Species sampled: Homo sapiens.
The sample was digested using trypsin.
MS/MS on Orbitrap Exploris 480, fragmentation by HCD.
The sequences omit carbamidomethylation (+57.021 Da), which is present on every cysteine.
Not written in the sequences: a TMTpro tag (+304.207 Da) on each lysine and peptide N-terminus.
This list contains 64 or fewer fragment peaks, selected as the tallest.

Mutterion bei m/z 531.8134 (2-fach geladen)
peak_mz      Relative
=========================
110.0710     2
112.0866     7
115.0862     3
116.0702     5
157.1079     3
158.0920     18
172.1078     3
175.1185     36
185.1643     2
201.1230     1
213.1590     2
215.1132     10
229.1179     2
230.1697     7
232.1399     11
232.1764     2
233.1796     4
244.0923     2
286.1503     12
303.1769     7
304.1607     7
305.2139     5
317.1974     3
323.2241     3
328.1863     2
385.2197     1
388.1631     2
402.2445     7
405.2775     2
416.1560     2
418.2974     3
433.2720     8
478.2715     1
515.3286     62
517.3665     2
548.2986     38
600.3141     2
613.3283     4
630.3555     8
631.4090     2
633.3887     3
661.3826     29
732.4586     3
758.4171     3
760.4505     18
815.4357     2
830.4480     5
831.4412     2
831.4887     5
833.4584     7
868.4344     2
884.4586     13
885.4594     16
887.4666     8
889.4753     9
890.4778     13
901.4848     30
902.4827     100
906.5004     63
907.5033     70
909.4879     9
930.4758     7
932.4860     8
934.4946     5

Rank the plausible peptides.
1. QDIVAGR [firm]

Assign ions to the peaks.
Imm-R-NH3: 112.0866
y1-H2O+: 157.1079
y1-NH3+: 158.0920
y1+: 175.1185
y2-NH3+: 215.1132
y2+: 232.1399
y3-NH3+: 286.1503
y3+: 303.1769
whole tag: 305.2139
internal-DIV: 328.1863
y4-NH3+: 385.2197
y4+: 402.2445
a1+: 405.2775
b1+: 433.2720
y5+: 515.3286
b2+: 548.2986
y6-NH3+: 613.3283
y6+: 630.3555
a3+: 633.3887
b3+: 661.3826
a4+: 732.4586
b4+: 760.4505
b5+: 831.4887

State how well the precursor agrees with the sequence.
Theory gives m/z 531.8150; the error is then -3.0 ppm.